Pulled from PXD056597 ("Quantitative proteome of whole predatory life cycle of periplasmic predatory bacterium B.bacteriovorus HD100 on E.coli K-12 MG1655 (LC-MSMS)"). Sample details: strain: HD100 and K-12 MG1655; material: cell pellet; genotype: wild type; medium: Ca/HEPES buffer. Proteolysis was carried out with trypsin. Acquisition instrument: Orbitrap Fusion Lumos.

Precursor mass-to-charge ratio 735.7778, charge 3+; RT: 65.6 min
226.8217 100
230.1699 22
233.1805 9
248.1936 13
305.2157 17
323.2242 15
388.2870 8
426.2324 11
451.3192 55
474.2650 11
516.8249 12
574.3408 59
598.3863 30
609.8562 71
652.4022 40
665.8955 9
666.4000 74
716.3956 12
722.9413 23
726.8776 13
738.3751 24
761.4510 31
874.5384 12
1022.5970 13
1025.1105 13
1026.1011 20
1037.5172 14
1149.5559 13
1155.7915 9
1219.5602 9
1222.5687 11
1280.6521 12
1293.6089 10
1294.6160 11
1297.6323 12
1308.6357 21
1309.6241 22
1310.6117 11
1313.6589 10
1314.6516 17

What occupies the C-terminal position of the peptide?
K, that is, lysine.

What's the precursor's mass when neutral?
It is 2204.312 Da, since (m/z − 1.00728) × 3 gives that value.

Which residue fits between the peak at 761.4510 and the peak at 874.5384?
The observed gap, 113.0874, agrees with the residue mass of leucine or isoleucine (L/I), 113.0841.

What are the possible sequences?
(+304.21)-K(+304.21)SAHDALIYFK(+304.21)
Estimated probability: 99%

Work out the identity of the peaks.
b7^2 = 666.4000, b6^2 = 609.8562, b5^2 = 574.3408, y1 = 451.3192, y3 = 761.4510, y2 = 598.3863, b8^2 = 722.9413, tag ion = 305.2157, b4^2 = 516.8249, y4 = 874.5384

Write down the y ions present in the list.
y1, y2, y3 and y4.

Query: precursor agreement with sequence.
From the calculated m/z, 735.7786, an error of -1.1 ppm follows.